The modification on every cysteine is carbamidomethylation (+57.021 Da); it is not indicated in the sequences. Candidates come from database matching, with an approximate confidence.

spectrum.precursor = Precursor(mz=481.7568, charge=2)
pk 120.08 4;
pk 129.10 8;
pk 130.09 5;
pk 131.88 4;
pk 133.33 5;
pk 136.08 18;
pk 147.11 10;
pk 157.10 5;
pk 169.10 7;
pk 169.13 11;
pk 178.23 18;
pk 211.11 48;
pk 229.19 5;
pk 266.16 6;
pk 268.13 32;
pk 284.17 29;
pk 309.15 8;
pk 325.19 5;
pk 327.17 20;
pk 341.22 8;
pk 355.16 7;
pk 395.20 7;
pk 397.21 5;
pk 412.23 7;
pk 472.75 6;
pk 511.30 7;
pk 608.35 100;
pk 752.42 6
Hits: {"LN[Ammonia-loss]GSPVQHK": "75%"}
Interpreted peaks:
mz,ion
147.11,y1 +K
284.17,y2 +H
412.23,y3 +Q
511.30,y4 +V
608.35,y5 +P
211.11,b2 +LN[Ammonia-loss]
268.13,b3 +G
355.16,b4 +S
129.10,y1-18
130.09,y1-17
266.16,y2-18
395.20,y3-17
327.17,a4
472.75,precursor-18(2+)
325.19,int(PVQ)

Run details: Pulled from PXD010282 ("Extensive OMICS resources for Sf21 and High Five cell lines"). The study's record names Spodoptera frugiperda and Trichoplusia ni. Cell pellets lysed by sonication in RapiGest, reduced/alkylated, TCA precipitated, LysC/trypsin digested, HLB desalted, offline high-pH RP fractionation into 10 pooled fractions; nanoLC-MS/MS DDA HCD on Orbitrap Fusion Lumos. Experimental condition: strain: High Five; material: cells; extract: tryptic peptides, high pH reversed-phase prefractionated; method: MaxQuant Andromeda peak list, HCD FTMS. The digest was prepared with trypsin. These are deconvoluted peaks, so an ion of higher charge, the precursor included, can appear at its 1+ m/z.